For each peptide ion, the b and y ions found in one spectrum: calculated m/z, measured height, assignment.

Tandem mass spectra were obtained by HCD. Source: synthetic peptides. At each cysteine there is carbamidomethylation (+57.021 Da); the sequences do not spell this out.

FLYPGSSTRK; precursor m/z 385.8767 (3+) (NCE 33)
147.113	9	y1
261.160	12	b2
289.666	1	y5++
303.214	1	y2
318.177	5	y6++
366.704	100	y7++
404.262	6	y3
424.223	2	b3
448.235	7	y8++
491.294	12	y4
578.326	26	y5
635.347	91	y6
732.400	49	y7

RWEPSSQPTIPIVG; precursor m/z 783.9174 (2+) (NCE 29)
175.108	12	y2
288.192	3	y3
343.188	1	b2
385.245	68	y4
436.206	2	b7++
472.230	11	b3
498.329	1	y5
535.257	5	b9++
591.799	4	b10++
640.325	12	b11++
656.315	2	b5
696.429	4	y7
743.347	3	b6
746.401	4	b13++
871.406	31	b7
1069.506	13	b9
1182.590	100	b10
1392.727	8	b12

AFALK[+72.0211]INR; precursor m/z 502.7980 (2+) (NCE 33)
175.119	19	y1
219.113	46	b2
289.162	10	y2
290.150	21	b3
301.685	2	y4++
358.227	7	y5++
393.745	3	y6++
402.246	28	y3
403.234	1	b4
467.279	1	y7++
602.362	58	y4
715.446	50	y5
716.434	14	b6
786.483	100	y6
933.552	3	y7

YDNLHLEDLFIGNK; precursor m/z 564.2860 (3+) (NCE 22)
279.098	21	b2
289.668	16	y5++
318.177	26	y3
431.261	37	y4
443.209	11	b7++
500.722	16	b8++
557.264	16	b9++
578.330	42	y5
593.317	16	y10++
630.798	11	b10++
643.283	5	b5
649.859	11	y11++
691.414	5	y6
706.880	79	y12++
764.394	100	y13++
806.441	11	y7
935.483	5	y8
1000.437	16	b8
1113.521	16	b9
1260.589	5	b10

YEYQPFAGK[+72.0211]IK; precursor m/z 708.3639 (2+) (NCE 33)
147.113	4	y1
260.197	4	y2
293.113	51	b2
416.750	6	y7++
456.177	7	b3
460.313	4	y3
517.334	11	y4
584.235	1	b4
588.372	13	y5
735.440	7	y6
832.493	100	y7
956.415	2	b8
960.551	2	y8
1123.615	10	y9
1252.657	2	y10

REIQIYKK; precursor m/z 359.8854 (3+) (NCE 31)
147.113	17	y1
219.639	5	y3++
264.150	3	b4++
275.208	33	y2
276.181	2	y4++
286.151	100	b2
399.235	85	b3
438.271	48	y3
527.294	52	b4
551.355	23	y4
640.378	7	b5
679.414	3	y5